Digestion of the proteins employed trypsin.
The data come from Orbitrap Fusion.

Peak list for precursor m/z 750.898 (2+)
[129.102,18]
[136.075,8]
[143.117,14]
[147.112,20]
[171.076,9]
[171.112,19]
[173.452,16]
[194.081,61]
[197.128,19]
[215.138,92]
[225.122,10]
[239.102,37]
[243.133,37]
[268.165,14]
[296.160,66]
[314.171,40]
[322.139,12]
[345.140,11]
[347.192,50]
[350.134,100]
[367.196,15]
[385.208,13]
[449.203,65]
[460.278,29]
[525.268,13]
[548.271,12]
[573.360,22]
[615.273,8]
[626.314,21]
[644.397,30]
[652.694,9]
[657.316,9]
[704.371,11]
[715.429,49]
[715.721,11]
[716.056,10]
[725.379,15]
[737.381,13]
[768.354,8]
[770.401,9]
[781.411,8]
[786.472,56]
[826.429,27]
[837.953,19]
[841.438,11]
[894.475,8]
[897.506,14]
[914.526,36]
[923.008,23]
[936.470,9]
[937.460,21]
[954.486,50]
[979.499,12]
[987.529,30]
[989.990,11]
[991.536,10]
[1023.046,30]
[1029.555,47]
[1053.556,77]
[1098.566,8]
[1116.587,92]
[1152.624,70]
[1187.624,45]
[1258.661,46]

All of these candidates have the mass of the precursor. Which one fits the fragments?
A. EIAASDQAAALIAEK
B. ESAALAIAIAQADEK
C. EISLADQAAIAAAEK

Chosen: A (EIAASDQAAALIAEK). b and y ions that find a matching peak: 15 for A, 2 for B and 5 for C.

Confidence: 0.99
Ions assigned:
a2	215.138
y11	1116.587
b3-H2O	296.160
y8	786.472
y3	347.192
y7	715.429
y10	1029.555
y13	1258.661
y12	1187.624
b3	314.171
b2	243.133
y9	914.526
y6	644.397
y4	460.278
y5	573.360
y1	147.112
y1-H2O	129.102
b4-H2O	367.196
y9-NH3	897.506
b4	385.208
int(AASD)	345.140
b2-H2O	225.122
b8-H2O	768.354
y11-H2O	1098.566